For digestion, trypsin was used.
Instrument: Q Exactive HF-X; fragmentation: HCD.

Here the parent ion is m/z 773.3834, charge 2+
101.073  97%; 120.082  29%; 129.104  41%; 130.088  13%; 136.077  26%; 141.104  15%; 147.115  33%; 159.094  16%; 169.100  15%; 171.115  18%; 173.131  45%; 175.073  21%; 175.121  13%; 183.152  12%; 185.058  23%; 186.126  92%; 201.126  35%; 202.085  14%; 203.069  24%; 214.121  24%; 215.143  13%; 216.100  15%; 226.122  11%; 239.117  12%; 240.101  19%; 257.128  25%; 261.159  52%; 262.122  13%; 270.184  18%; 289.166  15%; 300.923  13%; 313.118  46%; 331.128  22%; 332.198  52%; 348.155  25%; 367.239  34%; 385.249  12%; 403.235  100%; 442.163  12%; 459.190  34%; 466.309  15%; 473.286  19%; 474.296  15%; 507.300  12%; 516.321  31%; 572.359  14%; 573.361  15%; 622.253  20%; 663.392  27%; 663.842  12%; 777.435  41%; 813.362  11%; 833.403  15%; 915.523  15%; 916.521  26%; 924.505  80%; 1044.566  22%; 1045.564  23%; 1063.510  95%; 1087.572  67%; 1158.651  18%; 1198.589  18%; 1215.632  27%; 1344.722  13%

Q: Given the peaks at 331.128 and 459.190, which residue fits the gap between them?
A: The spacing of 128.062 matches glutamine (Q), whose residue mass is 128.059.

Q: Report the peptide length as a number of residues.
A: The peptide has 13 residues.

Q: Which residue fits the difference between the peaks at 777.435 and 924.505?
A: The distance between the peaks is 147.070, which fits the residue mass of phenylalanine (F), 147.068.

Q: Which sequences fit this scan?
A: DSQQYFNFIAANK
Posterior probability: 0.99

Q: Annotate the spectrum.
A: 403.235 -> y4+ | 101.073 -> immonium Q | 924.505 -> y8+ | 1087.572 -> y9+ | 332.198 -> y3+ | 261.159 -> y2+ | 313.118 -> b3-H2O+ | 777.435 -> y7+ | 129.104 -> y1-H2O+ | 459.190 -> b4+ | 147.115 -> y1+ | 516.321 -> y5+ | 120.082 -> immonium F | 1215.632 -> y10+ | 663.392 -> y6+ | 136.077 -> immonium Y | 257.128 -> int(QQ) | 203.069 -> b2+ | 185.058 -> b2-H2O+ | 331.128 -> b3+ | 175.073 -> a2+ | 622.253 -> b5+ | 216.100 -> int(SQ) | 130.088 -> y1-NH3+ | 262.122 -> int(FN) | 663.842 -> y11-NH3++ | 442.163 -> b4-NH3+

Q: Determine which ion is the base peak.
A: Ion: y4+. m/z: 403.235. Corresponds to the last 4 residues (AANK), charge 1+.

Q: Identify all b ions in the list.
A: b2, b3, b4 and b5.